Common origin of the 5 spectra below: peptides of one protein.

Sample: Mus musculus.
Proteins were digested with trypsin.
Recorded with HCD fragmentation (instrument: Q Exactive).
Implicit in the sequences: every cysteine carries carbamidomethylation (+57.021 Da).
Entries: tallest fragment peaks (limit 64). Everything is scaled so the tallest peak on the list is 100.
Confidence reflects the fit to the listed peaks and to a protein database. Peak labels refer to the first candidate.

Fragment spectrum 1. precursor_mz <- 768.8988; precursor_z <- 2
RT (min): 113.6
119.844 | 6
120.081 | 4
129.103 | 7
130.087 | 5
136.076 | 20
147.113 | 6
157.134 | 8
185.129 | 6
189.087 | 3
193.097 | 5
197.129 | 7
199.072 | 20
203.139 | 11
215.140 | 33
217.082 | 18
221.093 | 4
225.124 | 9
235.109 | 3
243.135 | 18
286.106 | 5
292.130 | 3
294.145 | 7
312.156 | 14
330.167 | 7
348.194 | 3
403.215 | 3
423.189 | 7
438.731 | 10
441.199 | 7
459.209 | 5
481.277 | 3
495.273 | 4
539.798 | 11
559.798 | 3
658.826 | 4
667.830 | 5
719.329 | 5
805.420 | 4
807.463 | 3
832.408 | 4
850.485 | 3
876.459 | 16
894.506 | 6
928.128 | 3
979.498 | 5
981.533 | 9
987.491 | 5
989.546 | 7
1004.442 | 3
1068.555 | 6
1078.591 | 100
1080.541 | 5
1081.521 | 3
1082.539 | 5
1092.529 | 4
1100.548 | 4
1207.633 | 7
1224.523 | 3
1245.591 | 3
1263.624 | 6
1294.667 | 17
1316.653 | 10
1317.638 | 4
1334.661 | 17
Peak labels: 136.076: Y immonium, 185.129: y2-H2O, 189.087: int ST, 199.072: int SE-H2O, 203.139: y2, 215.140: a2, 217.082: int SE, 225.124: b2-H2O, 235.109: int YA, 243.135: b2, 312.156: b3-H2O, 330.167: b3, 348.194: int IYA, 441.199: b4-H2O, 459.209: b4, 539.798: y10++, 658.826: b12-H2O++, 667.830: b12++, 894.506: y8, 981.533: y9, 1078.591: y10, 1207.633: y11, 1263.624: b11, 1294.667: y12, 1316.653: b12-H2O, 1317.638: b12-NH3, 1334.661: b12
Interpretation: ELSEPSSTRIYAIA (almost certain)

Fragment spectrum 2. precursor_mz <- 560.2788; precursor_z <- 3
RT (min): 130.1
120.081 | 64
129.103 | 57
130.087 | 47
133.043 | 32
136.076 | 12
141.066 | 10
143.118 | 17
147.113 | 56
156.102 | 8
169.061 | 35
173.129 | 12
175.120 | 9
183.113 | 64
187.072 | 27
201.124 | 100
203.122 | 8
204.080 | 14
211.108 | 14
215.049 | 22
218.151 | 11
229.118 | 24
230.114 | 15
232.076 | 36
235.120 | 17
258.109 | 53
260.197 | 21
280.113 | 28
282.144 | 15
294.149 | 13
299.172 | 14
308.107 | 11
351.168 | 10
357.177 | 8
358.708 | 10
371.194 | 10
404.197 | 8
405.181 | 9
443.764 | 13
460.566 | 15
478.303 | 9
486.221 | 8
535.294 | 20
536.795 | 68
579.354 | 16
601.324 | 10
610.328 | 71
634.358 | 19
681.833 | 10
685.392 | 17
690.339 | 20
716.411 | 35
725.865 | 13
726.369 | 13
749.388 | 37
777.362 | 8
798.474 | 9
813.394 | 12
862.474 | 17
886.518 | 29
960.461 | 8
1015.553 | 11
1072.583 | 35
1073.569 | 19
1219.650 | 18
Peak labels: 120.081: F immonium, 129.103: y1-H2O, 130.087: y1-NH3, 133.043: C(cam) immonium, 147.113: y1, 169.061: int GE-H2O, 187.072: int GE, 201.124: a2, 204.080: int AC-CO, 211.108: b2-H2O, 229.118: b2, 232.076: int AC, 260.197: y2, 280.113: int CF-CO, 282.144: b3-H2O, 308.107: int CF, 357.177: int GEGI, 358.708: y6++, 443.764: y8++, 460.566: y12+++, 478.303: y4, 536.795: y10++, 579.354: y5, 601.324: y11-H2O++, 610.328: y11++, 681.833: y12-NH3++, 690.339: y12++, 716.411: y6, 725.865: y13++, 726.369: y13++ isotope, 886.518: y8, 1015.553: y9, 1072.583: y10, 1219.650: y11
Interpretation: EVACFGEGIHTAFLK (almost certain)

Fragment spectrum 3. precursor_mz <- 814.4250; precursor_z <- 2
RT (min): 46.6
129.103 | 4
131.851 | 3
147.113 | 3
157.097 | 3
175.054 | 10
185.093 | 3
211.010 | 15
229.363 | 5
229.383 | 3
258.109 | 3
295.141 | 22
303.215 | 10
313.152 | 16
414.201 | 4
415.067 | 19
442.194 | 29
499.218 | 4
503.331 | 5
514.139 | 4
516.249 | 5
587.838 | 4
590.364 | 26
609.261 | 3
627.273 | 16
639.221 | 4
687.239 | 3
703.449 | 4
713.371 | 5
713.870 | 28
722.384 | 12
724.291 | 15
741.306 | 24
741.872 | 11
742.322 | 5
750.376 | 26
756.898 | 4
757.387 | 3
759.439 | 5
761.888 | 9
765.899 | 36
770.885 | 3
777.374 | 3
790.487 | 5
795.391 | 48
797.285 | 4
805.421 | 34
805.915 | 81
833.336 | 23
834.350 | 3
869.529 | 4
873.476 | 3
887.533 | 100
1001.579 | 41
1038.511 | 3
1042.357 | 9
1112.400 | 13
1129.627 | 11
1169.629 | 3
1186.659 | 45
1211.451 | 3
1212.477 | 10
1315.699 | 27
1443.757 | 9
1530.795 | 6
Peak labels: 129.103: y1-H2O, 147.113: y1, 157.097: a2, 185.093: b2, 258.109: int QE, 295.141: b3-H2O, 303.215: y2, 313.152: b3, 414.201: a4, 442.194: b4, 499.218: b5, 503.331: y4, 590.364: y5, 609.261: b6-H2O, 627.273: b6, 703.449: y6, 713.870: y13-NH3++, 722.384: y13++, 724.291: b7-NH3, 756.898: y14-H2O++, 757.387: y14-NH3++, 765.899: y14++, 790.487: y7, 805.421: precursor-H2O++, 805.915: precursor-NH3++, 869.529: y8-H2O, 887.533: y8, 1001.579: y9, 1129.627: y10, 1169.629: y11-NH3, 1186.659: y11, 1315.699: y12, 1443.757: y13, 1530.795: y14
Interpretation: PSQEGQNPSLSSIRK (almost certain)

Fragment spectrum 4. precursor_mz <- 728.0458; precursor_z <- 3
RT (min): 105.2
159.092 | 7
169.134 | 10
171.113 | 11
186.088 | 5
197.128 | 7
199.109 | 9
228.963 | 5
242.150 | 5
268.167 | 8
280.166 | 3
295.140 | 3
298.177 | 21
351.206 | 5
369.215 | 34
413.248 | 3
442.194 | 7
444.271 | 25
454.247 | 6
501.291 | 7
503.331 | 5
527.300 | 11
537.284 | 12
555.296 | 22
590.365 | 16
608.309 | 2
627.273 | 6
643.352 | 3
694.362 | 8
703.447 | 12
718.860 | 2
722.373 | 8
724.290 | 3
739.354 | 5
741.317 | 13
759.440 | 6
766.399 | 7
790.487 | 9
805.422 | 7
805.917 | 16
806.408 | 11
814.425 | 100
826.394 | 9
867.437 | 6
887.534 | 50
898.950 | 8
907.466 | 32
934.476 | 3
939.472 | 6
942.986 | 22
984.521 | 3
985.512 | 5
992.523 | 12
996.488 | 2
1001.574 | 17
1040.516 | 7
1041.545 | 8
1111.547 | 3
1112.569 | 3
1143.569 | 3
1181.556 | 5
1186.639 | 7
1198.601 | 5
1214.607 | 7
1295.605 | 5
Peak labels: 159.092: W immonium, 169.134: int PV-CO, 171.113: a2, 186.088: int GQ, 197.128: int PV, 199.109: b2, 268.167: int PVA, 280.166: b3-H2O, 298.177: b3, 351.206: b4-H2O, 369.215: b4, 442.194: int PSQE, 444.271: y8++, 454.247: int PVAW, 501.291: y9++, 503.331: y4, 527.300: a5, 537.284: b5-H2O, 555.296: b5, 590.365: y5, 627.273: int PSQEGQ, 694.362: y19+++, 703.447: y6, 722.373: y13++, 790.487: y7, 805.422: y15-H2O++, 805.917: y15-NH3++, 814.425: y15++, 867.437: b8, 887.534: y8, 898.950: y16-NH3++, 907.466: y16++, 934.476: y17-NH3++, 942.986: y17++, 992.523: y18++, 996.488: b9, 1001.574: y9, 1181.556: b11, 1295.605: b12
Interpretation: TPVAWPSQEGQNPSLSSIRK (almost certain)

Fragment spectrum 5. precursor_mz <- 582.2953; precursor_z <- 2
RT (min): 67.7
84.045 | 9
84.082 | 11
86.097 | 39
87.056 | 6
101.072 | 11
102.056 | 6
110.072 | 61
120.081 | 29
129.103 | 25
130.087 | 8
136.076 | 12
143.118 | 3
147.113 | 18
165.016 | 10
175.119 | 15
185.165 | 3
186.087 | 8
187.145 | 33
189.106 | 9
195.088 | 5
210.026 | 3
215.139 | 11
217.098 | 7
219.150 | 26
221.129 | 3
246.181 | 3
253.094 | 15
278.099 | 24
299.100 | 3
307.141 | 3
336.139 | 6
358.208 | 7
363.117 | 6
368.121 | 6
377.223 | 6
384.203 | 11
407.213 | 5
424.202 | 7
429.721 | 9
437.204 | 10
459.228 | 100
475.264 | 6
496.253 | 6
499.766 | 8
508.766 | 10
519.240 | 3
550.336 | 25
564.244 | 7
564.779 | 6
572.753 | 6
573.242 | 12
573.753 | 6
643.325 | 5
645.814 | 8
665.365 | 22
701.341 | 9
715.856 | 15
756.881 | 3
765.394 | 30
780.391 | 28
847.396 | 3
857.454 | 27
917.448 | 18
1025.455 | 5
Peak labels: 86.097: L/I immonium, 110.072: H immonium, 120.081: F immonium, 136.076: Y immonium, 175.119: y1, 219.150: a2, 253.094: int HD, 368.121: int HDN(deam), 384.203: b3, 459.228: y7++, 508.766: y8++, 550.336: y4, 665.365: y5, 780.391: y6, 917.448: y7
Interpretation: FVHDN(deam)YVIR (almost certain)

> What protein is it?
Carbamoyl-phosphate synthase [ammonia], mitochondrial (Cps1, Q8C196).

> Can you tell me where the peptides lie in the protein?
ELSEPSSTRIYAIA (842-855), EVACFGEGIHTAFLK (1334-1348), TPVAWPSQEGQNPSLSSIRK (1406-1425), PSQEGQNPSLSSIRK (1411-1425), FVHDNYVIR (1445-1453).

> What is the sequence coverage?
Sequence coverage: 58/1500 residues, 4%.